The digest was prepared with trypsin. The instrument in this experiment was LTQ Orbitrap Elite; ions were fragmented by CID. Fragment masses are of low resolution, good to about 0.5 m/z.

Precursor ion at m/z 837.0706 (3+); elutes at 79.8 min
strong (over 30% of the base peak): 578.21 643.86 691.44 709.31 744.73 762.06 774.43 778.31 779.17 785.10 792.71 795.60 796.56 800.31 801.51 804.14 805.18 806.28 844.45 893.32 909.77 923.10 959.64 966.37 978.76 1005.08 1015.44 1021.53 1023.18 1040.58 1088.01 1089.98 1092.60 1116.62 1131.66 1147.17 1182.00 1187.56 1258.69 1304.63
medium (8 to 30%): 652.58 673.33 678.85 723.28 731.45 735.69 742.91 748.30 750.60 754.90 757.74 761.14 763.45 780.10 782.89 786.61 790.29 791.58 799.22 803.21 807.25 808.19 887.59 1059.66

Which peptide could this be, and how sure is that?
TNDVAGDGTTTATVLAQAMINEGMK (firm, 99%)

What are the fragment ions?
m/z 578.21: y5
m/z 673.33: b7
m/z 691.44: y6
m/z 709.31: b15²⁺
m/z 844.45: b18²⁺
m/z 893.32: y8
m/z 966.37: b20²⁺
m/z 1005.08: y20²⁺
m/z 1021.53: y9
m/z 1040.58: y21²⁺
m/z 1088.01: b22²⁺
m/z 1089.98: y22²⁺
m/z 1092.60: y10
m/z 1116.62: b23²⁺
m/z 1182.00: b24²⁺
m/z 1304.63: y12 or b14

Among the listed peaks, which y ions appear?
y5, y6, y8, y9, y10, y20, y21 and y22.

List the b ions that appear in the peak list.
b7, b15, b18, b20, b22, b23 and b24.

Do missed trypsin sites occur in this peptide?
There are none.